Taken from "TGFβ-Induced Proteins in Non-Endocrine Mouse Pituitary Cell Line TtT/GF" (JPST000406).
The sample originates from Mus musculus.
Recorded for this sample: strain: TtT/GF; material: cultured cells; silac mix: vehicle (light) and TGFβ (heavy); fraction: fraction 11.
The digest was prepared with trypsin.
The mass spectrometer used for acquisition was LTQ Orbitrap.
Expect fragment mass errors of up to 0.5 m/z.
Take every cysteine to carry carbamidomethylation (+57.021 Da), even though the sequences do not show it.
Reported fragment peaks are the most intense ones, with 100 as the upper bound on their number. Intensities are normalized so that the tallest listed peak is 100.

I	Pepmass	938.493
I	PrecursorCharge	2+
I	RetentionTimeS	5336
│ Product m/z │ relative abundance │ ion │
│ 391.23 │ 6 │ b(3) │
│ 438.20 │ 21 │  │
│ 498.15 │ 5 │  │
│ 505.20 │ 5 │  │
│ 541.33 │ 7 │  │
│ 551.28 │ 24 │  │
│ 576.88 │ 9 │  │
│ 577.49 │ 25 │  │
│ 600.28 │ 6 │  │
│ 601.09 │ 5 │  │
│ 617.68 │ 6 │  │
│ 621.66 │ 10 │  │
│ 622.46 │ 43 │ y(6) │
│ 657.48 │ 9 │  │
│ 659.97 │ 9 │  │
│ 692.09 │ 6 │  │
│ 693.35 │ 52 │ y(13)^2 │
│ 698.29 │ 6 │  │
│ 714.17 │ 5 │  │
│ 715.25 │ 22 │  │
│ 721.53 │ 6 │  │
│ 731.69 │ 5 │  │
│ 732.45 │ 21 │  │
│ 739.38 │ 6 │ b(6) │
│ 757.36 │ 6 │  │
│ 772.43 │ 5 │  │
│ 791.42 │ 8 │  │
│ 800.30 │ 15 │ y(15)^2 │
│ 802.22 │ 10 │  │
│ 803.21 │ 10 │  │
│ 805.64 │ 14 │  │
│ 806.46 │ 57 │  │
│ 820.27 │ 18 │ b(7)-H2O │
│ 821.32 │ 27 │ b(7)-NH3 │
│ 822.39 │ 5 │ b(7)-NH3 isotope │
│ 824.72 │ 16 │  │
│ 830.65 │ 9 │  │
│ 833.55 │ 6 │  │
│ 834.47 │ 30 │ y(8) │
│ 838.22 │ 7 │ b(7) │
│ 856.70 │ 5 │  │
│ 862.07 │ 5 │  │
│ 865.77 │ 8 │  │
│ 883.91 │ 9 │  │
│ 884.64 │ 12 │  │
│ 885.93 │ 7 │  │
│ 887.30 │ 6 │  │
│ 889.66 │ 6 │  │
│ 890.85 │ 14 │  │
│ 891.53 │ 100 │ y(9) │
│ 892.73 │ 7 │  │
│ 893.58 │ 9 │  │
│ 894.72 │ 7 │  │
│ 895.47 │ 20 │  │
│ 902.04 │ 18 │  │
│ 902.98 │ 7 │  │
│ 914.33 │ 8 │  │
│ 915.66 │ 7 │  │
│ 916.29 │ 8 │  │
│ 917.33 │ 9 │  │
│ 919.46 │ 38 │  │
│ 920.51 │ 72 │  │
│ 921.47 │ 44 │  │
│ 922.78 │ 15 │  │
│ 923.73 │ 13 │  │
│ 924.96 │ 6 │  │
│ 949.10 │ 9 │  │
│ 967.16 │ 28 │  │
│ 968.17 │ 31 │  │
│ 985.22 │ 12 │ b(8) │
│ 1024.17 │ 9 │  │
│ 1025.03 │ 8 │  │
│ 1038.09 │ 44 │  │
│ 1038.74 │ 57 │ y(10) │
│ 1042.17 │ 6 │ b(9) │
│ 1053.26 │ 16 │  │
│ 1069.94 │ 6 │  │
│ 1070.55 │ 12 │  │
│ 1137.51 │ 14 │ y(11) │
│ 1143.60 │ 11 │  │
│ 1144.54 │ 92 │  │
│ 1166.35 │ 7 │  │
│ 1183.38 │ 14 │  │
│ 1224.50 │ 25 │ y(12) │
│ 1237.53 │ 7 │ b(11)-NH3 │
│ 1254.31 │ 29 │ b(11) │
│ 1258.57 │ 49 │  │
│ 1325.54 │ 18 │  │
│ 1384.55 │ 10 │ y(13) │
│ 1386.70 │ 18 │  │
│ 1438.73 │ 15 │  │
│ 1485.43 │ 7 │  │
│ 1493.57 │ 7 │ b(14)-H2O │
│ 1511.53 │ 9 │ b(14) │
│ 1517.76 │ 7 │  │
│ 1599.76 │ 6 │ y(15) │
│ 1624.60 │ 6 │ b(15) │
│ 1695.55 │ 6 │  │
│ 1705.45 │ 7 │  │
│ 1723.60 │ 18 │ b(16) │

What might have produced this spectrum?
LYNTCSVFGPDGSLLVK[+6.0201]
Assignment confidence: very likely
Also possible: none found

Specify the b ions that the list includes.
b3, b6, b7, b8, b9, b11, b14, b15 and b16.

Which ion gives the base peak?
At m/z 891.53 the ion is y(9), which denotes the last 9 residues (GPDGSLLVK), charge 1+.

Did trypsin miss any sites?
Zero.

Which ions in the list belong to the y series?
y6, y8, y9, y10, y11, y12, y13 and y15.